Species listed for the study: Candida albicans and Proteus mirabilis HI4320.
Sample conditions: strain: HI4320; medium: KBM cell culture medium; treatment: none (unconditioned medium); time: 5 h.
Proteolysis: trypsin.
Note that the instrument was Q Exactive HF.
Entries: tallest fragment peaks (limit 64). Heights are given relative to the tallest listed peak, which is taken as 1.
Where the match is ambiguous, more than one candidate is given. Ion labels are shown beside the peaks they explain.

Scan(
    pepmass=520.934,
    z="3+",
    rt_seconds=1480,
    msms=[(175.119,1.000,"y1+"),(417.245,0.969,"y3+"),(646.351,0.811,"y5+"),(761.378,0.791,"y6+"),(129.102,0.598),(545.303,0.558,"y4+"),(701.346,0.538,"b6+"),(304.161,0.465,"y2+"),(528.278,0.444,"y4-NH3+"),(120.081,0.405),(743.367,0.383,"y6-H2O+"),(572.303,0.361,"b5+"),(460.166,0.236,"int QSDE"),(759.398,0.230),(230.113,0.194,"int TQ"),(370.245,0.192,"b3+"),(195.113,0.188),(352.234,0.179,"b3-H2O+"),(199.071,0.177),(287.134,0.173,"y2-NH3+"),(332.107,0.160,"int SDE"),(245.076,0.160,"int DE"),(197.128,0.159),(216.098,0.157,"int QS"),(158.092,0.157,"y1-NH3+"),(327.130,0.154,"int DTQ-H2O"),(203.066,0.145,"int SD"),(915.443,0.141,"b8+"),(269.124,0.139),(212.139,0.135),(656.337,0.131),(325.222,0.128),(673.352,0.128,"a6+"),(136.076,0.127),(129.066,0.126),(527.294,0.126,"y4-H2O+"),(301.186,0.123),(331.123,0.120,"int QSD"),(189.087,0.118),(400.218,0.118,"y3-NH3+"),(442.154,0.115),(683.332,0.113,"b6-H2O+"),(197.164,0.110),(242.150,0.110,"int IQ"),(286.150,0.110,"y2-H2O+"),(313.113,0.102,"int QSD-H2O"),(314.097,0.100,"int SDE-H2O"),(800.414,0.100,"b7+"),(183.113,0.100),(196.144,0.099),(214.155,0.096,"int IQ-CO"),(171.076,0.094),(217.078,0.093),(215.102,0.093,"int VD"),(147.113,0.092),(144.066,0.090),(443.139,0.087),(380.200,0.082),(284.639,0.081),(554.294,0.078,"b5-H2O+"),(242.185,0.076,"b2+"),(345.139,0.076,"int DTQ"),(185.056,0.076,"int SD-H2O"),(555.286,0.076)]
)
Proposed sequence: KIQSDEVDTQIER
Estimated confidence: 0.99
Lower-ranked matches: none
PTMs: none | Calculated monoisotopic mass: 1559.7791 Da | Share of listed intensity explained: 72% | Backbone bonds with an ion: 10 of 12 | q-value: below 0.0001 | From protein: Phosphoenolpyruvate-protein phosphotransferase (ptsI, B4EZR7) | Position in protein: 30-42 | Residues the ladder does not order: K1-I2, S4-D5